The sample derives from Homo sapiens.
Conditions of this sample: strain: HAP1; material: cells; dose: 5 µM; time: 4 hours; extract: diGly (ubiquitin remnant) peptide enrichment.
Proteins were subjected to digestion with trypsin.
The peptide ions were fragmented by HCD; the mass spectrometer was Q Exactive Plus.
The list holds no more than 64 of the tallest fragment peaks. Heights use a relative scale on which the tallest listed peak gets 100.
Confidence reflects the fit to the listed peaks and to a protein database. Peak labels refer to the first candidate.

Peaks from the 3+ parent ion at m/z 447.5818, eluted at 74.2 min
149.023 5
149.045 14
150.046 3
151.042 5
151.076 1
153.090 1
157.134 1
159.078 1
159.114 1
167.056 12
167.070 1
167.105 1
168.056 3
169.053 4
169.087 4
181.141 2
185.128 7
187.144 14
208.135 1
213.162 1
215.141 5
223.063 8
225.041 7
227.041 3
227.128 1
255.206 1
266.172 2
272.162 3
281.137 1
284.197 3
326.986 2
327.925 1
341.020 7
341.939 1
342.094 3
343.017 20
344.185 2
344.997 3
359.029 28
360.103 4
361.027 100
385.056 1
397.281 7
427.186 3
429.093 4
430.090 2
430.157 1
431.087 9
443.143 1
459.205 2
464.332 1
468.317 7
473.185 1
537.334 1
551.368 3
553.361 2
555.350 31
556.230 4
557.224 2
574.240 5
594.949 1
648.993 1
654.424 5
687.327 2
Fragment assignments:
y1+ 185.128
y2+ 284.197
y3+ 397.281
y4+ 468.317
y5+ 555.350
y6+ 654.424
b2+ 215.141
b3+ 344.185
b4+ 459.205
b5+ 574.240
b6+ 687.327
y5-H2O+ 537.334
b5-H2O+ 556.230
a2+ 187.144
SAL internal 272.162
Assignment: TIEDDLVSALVR[Label:13C(6)15N(4)]
P(correct): 99%
Monoisotopic mass: 1339.7223 Da
Backbone bonds with an ion: 10 of 11
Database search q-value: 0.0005
Neutral mass: 1339.724 Da
Order taken from the database: T1-I2